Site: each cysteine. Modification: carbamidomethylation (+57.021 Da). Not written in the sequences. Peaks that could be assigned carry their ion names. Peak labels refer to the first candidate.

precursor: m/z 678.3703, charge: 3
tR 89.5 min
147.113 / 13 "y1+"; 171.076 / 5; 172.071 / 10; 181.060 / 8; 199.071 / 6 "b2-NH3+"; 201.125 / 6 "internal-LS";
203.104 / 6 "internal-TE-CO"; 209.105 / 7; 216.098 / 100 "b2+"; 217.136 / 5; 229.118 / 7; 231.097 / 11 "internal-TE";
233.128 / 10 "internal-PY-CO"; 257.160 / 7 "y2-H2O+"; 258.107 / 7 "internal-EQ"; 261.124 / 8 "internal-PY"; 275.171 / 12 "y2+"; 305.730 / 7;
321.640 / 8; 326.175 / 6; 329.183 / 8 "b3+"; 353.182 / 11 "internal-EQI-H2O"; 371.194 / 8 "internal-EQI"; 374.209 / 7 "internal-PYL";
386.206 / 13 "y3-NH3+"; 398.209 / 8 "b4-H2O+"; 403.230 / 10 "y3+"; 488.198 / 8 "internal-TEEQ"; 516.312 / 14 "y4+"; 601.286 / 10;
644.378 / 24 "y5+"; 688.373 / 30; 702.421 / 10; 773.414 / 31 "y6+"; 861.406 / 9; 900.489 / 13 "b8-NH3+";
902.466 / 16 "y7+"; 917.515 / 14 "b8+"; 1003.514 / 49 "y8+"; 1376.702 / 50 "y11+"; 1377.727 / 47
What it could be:
1) TNLSLKPYLTEEQIQQK (prob. 50%)
2) TNLSLKPYITEEQIQQK (prob. 50%)
I/L variants: identical fragment masses.

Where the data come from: Experimental condition: organism: Bdellovibrio bacteriovorus; material: cells; extract: whole cell extract; method: Q Exactive, HCD, 120 min gradient. Enzymatic digestion was performed using trypsin. Fragmentation mode: HCD.